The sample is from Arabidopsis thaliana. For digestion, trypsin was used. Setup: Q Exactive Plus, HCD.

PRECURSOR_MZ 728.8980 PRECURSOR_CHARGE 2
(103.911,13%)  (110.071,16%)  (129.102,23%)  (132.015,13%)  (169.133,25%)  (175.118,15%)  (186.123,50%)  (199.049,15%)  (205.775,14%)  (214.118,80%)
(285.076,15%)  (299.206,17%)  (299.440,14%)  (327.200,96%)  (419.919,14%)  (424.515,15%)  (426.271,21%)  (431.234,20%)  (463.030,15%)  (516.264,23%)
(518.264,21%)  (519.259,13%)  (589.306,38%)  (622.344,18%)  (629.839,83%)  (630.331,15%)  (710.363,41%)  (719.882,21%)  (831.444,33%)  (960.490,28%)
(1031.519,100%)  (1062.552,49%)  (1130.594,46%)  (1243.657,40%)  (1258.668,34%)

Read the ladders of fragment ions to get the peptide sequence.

With a charge of 2+, the precursor at m/z 728.8980 amounts to 1455.781 Da as a neutral molecule.

The y ladder begins at 19.018 (water plus a proton) and is read from the C-terminus:
y1 175.118: +156.100 = R
y(n) 431.234: +256.116 = tentatively Q + Q
y(n) 518.264: +87.030 = S
y(n) 589.306: +71.042 = A
y(n) 831.444: +242.138 = a mass that would fit E + L/I, or K + N
y(n) 960.490: +129.046 = E
y(n) 1031.519: +71.029 = A
y(n) 1130.594: +99.075 = V
Mass difference, last y ion to MH+: 326.19 = unidentified residues

b ladder from the N-terminus, baseline proton = 1.007:
b2 214.118: +213.111 = a mass that would fit G + R, or N + V
b3 327.200: +113.082 = L/I
b4 426.271: +99.071 = V

These singly charged ions give only part of the sequence: <213.111>LVAE<242.138>AS<256.116>R. Each L may be isoleucine.

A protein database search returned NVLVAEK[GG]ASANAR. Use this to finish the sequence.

213.111: NV, 213.111 by calculation
242.138: K[GG], 242.138 by calculation
256.116: ANA, 256.117 by calculation
The whole peptide comes to 1455.779 Da, against 1455.781 measured.

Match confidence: 99%
Marked peaks:
* 1031.519 = y9
* 327.200 = b3
* 214.118 = b2
* 186.123 = a2
* 1130.594 = y10
* 1243.657 = y11
* 589.306 = y6
* 831.444 = y7
* 960.490 = y8
* 516.264 = y9²⁺
* 426.271 = b4
* 518.264 = y5
* 719.882 = precursor-H2O²⁺
* 431.234 = y4
* 622.344 = y11²⁺
* 299.206 = a3
* 175.118 = y1